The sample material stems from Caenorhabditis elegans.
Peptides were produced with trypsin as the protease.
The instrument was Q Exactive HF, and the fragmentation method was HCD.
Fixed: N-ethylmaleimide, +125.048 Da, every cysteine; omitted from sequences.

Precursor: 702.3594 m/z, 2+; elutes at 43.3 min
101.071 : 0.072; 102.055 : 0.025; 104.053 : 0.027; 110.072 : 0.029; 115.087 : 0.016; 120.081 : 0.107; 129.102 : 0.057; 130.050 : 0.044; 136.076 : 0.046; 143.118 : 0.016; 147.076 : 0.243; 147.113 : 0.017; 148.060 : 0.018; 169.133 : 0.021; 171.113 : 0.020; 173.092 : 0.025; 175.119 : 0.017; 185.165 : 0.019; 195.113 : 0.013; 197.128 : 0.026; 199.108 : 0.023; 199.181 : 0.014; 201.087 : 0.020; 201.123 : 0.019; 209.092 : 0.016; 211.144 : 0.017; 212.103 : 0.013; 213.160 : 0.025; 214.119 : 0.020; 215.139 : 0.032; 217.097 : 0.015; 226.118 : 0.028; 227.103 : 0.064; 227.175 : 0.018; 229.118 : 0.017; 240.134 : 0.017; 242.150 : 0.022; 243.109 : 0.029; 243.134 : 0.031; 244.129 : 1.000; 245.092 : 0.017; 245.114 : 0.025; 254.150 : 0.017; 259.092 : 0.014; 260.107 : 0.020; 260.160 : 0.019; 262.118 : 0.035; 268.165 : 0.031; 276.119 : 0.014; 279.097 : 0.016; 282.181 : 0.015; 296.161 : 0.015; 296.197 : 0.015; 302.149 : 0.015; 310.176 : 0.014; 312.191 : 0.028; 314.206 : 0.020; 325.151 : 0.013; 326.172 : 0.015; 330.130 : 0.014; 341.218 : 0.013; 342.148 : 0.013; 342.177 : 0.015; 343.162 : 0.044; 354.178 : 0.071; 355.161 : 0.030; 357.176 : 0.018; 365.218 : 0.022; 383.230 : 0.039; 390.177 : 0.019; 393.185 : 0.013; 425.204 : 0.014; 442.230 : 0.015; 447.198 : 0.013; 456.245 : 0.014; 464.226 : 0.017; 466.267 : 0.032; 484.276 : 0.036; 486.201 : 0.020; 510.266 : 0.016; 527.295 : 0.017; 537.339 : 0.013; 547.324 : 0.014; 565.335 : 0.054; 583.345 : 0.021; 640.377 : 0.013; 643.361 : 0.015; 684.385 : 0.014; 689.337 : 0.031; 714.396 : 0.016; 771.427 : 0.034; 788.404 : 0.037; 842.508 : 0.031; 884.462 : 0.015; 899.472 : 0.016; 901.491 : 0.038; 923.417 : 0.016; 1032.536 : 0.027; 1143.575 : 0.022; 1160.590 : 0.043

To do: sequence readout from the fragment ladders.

The precursor, m/z 702.3594 with charge state 2+, has neutral mass 1402.704 Da.

With a proton (1.007) as the starting point, the b ladder from the N-terminus reads:
b2 262.118: +261.111 = a gap that may be F + N (this step gives no order)
b3 390.177: +128.059 = Q
b4 447.198: +57.021 = G
b? 689.337: +242.139 = a gap that may be E + L/I, or K + N (this step gives no order)
b? 788.404: +99.067 = V
b? 901.491: +113.087 = L/I
b? 1032.536: +131.045 = M
b? 1160.590: +128.054 = Q
Spacing between the final b ion and MH+ minus water: 225.11 = a gap that may be P + Q (this step gives no order)

The steps fix (261.111 Da)QG(242.139 Da)VLMQ(225.11 Da), where a mass stands for residues that they leave open. Leu and Ile weigh the same, so both are written L.

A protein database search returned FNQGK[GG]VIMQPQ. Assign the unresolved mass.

Gap 261.111 -> FN (261.111)
Gap 242.139 -> K[GG] (242.138)
Gap 225.11 -> PQ (225.111)
Total: 1402.703 Da calculated, 1402.704 Da from the precursor.

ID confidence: 0.99
Ions assigned: [(244.129, "y2"), (147.076, "y1"), (120.081, "imm. F"), (101.071, "imm. Q"), (354.178, "y3-H2O"), (227.103, "y2-NH3"), (130.050, "y1-NH3"), (1160.590, "b9"), (901.491, "b7"), (788.404, "b6"), (262.118, "b2"), (689.337, "b5"), (355.161, "y3-NH3"), (243.109, "internal NQ"), (226.118, "y2-H2O"), (104.053, "imm. M"), (1032.536, "b8"), (213.160, "internal VI"), (260.107, "internal MQ"), (486.201, "y4-NH3"), (185.165, "internal VI-CO"), (390.177, "b3"), (527.295, "internal QGK[GG]V"), (245.092, "b2-NH3"), (884.462, "b7-NH3"), (447.198, "b4")]